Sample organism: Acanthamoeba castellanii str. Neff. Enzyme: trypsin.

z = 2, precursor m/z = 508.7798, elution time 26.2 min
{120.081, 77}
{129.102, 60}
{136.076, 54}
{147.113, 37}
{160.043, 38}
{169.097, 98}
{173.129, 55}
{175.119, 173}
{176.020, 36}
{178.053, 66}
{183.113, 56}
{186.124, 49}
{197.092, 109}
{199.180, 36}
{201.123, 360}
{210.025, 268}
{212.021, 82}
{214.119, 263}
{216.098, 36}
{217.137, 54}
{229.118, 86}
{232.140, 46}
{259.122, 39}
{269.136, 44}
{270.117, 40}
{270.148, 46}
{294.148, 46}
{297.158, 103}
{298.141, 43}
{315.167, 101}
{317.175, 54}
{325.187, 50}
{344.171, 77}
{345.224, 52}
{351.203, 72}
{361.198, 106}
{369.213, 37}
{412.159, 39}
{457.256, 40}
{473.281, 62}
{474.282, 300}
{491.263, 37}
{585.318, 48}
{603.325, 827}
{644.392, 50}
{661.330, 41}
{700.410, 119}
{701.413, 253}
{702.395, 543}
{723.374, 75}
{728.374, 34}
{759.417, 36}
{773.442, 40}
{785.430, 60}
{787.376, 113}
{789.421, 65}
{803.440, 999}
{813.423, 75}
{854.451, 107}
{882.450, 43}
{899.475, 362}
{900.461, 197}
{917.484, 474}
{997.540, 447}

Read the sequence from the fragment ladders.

The precursor appears at m/z 508.7798 with charge 2+; its neutral mass is 1015.545 Da.

y ladder, starting at 19.018 for water plus a proton, read from the C-terminus:
y1 175.119: +156.101 = R
y2 361.198: +186.079 = W
y3 474.282: +113.084 = L/I
y4 603.325: +129.043 = E
y5 702.395: +99.070 = V
y6 803.440: +101.045 = T
y7 917.484: +114.044 = N
From: last y ion; to: whole peptide (MH+); difference: 99.07 = V

b ladder, starting at 1.007 for a proton, read from the N-terminus:
b2 214.119: +213.112 = a gap that may be G + R, or N + V (this step gives no order)
b3 315.167: +101.048 = T

VNTVELWR matches; calculated mass 1015.545 Da. Note that the steps do not separate L from I.

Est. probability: 99%
Interpreted peaks: y_1 +R (175.119), y_2 +W (361.198), y_3 +L (474.282), y_4 +E (603.325), y_5 +V (702.395), y_6 +T (803.440), y_7 +N (917.484), b_2 +VN (214.119), b_3 +T (315.167), y_2-17 (344.171), y_3-17 (457.256), y_4-18 (585.318), y_6-18 (785.430), y_7-18 (899.475), y_7-17 (900.461), b_2-17 (197.092), b_3-18 (297.158), b_3-17 (298.141), a_2 (186.124), internal TV-28 (173.129), internal TV-18 (183.113), internal TV (201.123), internal NT (216.098), internal VE (229.118)